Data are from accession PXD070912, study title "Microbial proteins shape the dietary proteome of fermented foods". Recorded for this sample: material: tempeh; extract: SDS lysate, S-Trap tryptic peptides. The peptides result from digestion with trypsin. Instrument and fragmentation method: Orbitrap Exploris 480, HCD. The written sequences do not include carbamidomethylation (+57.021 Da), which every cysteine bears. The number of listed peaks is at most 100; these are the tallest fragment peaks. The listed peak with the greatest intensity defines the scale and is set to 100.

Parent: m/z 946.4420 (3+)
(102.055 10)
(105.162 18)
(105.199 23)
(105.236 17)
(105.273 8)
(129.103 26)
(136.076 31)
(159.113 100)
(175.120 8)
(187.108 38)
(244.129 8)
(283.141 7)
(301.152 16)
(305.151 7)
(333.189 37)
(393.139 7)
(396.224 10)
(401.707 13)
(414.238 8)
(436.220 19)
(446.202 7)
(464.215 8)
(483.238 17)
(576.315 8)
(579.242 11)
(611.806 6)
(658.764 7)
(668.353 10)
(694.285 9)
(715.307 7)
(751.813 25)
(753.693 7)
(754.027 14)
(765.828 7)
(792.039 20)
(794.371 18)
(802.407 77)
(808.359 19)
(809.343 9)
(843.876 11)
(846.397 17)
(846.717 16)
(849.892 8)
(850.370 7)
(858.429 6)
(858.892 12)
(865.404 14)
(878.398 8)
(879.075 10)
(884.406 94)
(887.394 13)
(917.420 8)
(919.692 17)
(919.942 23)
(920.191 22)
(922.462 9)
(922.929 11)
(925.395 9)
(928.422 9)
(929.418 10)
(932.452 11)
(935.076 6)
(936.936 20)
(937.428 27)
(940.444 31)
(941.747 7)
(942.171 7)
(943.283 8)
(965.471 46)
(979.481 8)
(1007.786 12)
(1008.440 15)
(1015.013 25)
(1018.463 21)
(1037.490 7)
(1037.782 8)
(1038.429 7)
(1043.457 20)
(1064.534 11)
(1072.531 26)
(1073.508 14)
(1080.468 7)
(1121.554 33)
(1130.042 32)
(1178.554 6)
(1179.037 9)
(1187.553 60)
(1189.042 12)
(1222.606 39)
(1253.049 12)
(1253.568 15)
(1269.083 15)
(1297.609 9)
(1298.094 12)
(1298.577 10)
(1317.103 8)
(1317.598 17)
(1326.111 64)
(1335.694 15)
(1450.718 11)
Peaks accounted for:
  175.120 y1 +R
  333.189 y3 +TG
  576.315 y5 +KD
  802.407 y7 +PE
  401.707 y7++
  965.471 y8 +Y
  483.238 y8++
  1064.534 y9 +V
  1121.554 y10 +G
  1222.606 y11 +T
  611.806 y11++
  1335.694 y12 +I
  668.353 y12++
  1450.718 y13 +D
  858.429 y15++ +QH
  922.462 y16++ +K
  979.481 y17++ +N
  1015.013 y18++ +A
  1072.531 y19++ +D
  1130.042 y20++ +D
  1187.553 y21++ +N[Deamidated]
  1269.083 y22++ +Y
  1297.609 y23++ +G
  865.404 y23+++
  1326.111 y24++ +G
  884.406 y24+++
  187.108 b2 +SV
  244.129 b3 +G
  301.152 b4 +G
  464.215 b5 +Y
  579.242 b6 +N[Deamidated]
  694.285 b13++
  751.813 b14++ +D
  808.359 b15++ +I
  858.892 b16++ +T
  887.394 b17++ +G
  936.936 b18++ +V
  1018.463 b19++ +Y
  1253.049 b23++
  849.892 y15-NH3++
  1178.554 y21-H2O++
  1179.037 y21-NH3++
  1317.103 y24-H2O++
  1317.598 y24-NH3++
  283.141 b4-H2O
  446.202 b5-H2O
  850.370 b16-NH3++
  878.398 b17-H2O++
  928.422 b18-NH3++
  159.113 a2
  436.220 a5
  940.444 precursor-H2O+++
  393.139 int GGYN[Deamidated]
  102.055 E immonium
  136.076 Y immonium
Leading candidate: SVGGYN[Deamidated]DDANKQHDITGVYPEKDTGR
Confidence in the match: very high
Competing matches: n/a
Modifications: deamidation on N6; Elemental formula: C119H181N35O46; Theoretical neutral mass: 2836.2900 Da; Precursor error: +5.0 ppm; Intensity explained: 68%; Backbone bonds with an ion: 20 of 25; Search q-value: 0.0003; Neutral mass: 2836.304 Da; Order not shown by the fragments: S1-V2, Q12-H13, P20-E21, K22-D23, T24-G25